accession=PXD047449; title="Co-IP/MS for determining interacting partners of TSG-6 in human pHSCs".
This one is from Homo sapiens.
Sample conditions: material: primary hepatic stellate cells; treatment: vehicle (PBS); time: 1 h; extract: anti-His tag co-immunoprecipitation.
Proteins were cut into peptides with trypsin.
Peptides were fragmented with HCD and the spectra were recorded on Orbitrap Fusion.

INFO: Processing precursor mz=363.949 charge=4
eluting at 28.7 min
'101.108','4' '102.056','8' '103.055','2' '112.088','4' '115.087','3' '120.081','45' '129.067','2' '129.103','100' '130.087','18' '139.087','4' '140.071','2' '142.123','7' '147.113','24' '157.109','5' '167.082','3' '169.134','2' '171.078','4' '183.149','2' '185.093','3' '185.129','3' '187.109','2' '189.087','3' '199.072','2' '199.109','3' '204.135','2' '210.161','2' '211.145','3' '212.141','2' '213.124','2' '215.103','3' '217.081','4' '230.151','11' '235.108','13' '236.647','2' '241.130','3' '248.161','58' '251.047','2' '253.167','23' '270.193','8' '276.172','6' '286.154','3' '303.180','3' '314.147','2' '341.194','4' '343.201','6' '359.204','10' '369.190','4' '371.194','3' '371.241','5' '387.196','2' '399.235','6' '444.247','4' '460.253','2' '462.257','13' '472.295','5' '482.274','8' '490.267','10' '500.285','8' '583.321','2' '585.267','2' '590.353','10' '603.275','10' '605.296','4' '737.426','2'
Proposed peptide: IRETTDFKVDTK
Est. probability: 99%
Modifications: none; Chemical formula: C63H105N17O22; Bond coverage: 8 of 11; From protein: Filamin-B (FLNB, O75369); Location: 469-480; Organism: Homo sapiens; Order not shown by the fragments: I1-R2, T5-D6, V9-D10
Peak identities:
ion	m/z
imm K	101.108
imm E	102.056
imm R-17	112.088
imm F	120.081
y_1-18	129.103
y_1-17	130.087
y_1	147.113
int. VD-28	187.109
int. TD-28	189.087
int. TD-18	199.072
int. VD	215.103
int. TD	217.081
y_2-18	230.151
y_2	248.161
b_2-17	253.167
b_2	270.193
int. FK	276.172
int. RE	286.154
int. KVD	343.201
a_3	371.241
b_3	399.235
y_4-18	444.247
y_4	462.257
b_4-18	482.274
int. DFKV	490.267
b_4	500.285
b_5-18	583.321
y_5	590.353
y_6	737.426